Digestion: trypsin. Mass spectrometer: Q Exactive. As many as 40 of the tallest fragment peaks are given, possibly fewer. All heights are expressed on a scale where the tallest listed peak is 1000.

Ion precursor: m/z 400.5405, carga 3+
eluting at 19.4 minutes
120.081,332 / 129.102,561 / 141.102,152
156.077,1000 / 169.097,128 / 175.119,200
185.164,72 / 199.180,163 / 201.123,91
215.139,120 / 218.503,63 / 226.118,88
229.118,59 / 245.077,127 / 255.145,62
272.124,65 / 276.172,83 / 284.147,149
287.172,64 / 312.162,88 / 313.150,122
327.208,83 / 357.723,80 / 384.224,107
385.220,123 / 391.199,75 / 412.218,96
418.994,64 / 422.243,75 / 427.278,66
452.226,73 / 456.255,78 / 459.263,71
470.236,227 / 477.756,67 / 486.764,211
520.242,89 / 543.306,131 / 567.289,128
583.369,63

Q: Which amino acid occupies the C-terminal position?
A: H (histidine).

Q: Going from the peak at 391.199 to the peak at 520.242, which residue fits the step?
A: Difference 129.043, in line with glutamate (E) (residue mass 129.043).

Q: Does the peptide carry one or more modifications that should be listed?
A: No reportable modification.

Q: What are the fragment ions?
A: 156.077: y1 +H | 255.145: y2 +V | 312.162: y3 +G | 470.236: y5 +AS | 567.289: y6 +P | 284.147: y6^2+ | 276.172: b2 +FK | 391.199: b3 +D | 520.242: b4 +E | 452.226: y5-H2O | 141.102: internal-PA-CO | 169.097: internal-PA | 245.077: internal-DE | 313.150: internal-PASG | 412.218: internal-PASGV | 120.081: imm(F)

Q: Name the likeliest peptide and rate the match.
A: FKDEIPASGVH
Conf.: 0.99

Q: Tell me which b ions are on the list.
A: b2, b3 and b4.

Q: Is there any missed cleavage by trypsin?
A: 1, after K2.